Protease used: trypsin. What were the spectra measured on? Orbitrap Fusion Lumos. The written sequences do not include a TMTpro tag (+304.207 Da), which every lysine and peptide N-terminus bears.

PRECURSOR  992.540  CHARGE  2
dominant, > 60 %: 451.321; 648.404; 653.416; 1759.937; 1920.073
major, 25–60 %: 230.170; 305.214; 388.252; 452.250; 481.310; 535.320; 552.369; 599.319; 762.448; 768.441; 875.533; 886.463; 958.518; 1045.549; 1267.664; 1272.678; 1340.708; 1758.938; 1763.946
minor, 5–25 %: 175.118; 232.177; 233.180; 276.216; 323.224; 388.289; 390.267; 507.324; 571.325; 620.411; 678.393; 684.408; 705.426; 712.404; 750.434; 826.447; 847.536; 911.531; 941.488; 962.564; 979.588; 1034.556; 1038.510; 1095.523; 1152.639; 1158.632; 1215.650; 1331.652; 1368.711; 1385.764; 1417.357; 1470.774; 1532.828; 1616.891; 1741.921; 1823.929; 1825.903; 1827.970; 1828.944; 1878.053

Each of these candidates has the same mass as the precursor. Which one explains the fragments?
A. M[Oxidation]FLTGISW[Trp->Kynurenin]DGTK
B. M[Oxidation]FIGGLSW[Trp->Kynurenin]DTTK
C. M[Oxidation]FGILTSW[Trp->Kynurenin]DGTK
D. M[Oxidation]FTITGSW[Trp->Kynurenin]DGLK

Answer: B, M[Oxidation]FIGGLSW[Trp->Kynurenin]DTTK. The counts of b and y ions that match are 8 for A, 16 for B, 7 for C and 5 for D.

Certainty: strong, 90%
Assigned peaks: 451.321 [y1 +K] | 552.369 [y2 +T] | 653.416 [y3 +T] | 768.441 [y4 +D] | 958.518 [y5 +W[Trp->Kynurenin]] | 1045.549 [y6 +S] | 1158.632 [y7 +L] | 1215.650 [y8 +G] | 1272.678 [y9 +G] | 1385.764 [y10 +I] | 1532.828 [y11 +F] | 452.250 [b1 +M[Oxidation]] | 599.319 [b2 +F] | 712.404 [b3 +I] | 826.447 [b5 +GG] | 1331.652 [b9] | 750.434 [y4-H2O] | 941.488 [y5-NH3] | 535.320 [b2-CH4SO] | 648.404 [b3-CH4SO] | 705.426 [b4-CH4SO] | 762.448 [b5-CH4SO] | 875.533 [b6-CH4SO] | 962.564 [b7-CH4SO] | 1152.639 [b8-CH4SO] | 1267.664 [b9-CH4SO] | 1368.711 [b10-CH4SO] | 571.325 [a2] | 684.408 [a3] | 305.214 [cleaved tag]